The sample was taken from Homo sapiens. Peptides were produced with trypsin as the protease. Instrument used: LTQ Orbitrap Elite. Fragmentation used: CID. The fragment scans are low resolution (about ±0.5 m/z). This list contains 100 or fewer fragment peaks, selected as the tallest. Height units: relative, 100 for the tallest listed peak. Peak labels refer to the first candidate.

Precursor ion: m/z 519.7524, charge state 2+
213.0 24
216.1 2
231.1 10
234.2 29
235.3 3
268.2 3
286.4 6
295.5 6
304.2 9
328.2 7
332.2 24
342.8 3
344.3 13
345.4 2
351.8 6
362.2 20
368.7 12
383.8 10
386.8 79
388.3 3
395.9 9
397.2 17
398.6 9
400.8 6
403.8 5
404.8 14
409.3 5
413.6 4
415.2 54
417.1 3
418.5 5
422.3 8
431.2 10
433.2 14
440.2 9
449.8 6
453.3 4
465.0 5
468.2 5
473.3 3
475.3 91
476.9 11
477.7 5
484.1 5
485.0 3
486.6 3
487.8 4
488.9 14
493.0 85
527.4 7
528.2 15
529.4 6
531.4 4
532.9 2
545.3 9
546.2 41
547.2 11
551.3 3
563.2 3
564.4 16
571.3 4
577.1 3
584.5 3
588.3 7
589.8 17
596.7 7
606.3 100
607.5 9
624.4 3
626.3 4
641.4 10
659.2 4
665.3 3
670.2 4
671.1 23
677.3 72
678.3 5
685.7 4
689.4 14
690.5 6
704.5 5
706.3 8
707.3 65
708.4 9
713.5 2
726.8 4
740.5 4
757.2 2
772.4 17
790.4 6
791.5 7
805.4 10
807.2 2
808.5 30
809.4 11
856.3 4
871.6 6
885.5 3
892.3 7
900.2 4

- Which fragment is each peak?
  [(234.2, "y2 +SK"), (362.2, "y3 +Q"), (475.3, "y4 +I"), (606.3, "y5 +M"), (707.3, "y6 +T"), (808.5, "y7 +T"), (404.8, "y7 2+"), (231.1, "b2 +(fo)-MA"), (332.2, "b3 +T"), (433.2, "b4 +T"), (564.4, "b5 +M"), (677.3, "b6 +I"), (805.4, "b7 +Q"), (689.4, "y6-H2O"), (790.4, "y7-H2O"), (791.5, "y7-NH3"), (213.0, "b2-H2O"), (415.2, "b4-H2O"), (546.2, "b5-H2O"), (304.2, "a3"), (547.2, "b5-H2O iso1"), (607.5, "y5 iso1"), (678.3, "b6 iso1"), (708.4, "y6 iso1"), (809.4, "y7 iso1")]

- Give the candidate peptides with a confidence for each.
  (fo)-MATTMIQSK [fairly confident, 90%]